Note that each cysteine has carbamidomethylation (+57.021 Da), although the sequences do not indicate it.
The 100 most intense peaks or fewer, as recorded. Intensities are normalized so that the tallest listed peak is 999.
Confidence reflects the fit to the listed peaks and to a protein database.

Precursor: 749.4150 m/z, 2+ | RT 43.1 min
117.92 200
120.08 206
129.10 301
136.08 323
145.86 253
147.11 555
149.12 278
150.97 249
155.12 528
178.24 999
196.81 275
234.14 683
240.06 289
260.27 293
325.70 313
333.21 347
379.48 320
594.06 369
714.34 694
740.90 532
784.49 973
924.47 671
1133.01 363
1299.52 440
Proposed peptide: [+26.0157]-KMNWQPIQLVSK
Probability correct: 60%
Fragment assignments: y1 (147.11), y2 (234.14), y3 (333.21), y7 (784.49), b1 (155.12), b5 (714.34), b7 (924.47), y1-H2O (129.10), prec-NH3++ (740.90)

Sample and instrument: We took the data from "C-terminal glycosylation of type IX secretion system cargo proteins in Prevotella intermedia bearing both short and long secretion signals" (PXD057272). Source species: Prevotella intermedia ATCC 25611 = DSM 20706. Sample details: strain: ATCC 25611; medium: brain-heart infusion and tryptic soy broth with hemin, vitamin K and cysteine; time: 24 h growth. Protein cleavage by trypsin. Instrument = Orbitrap Fusion Lumos.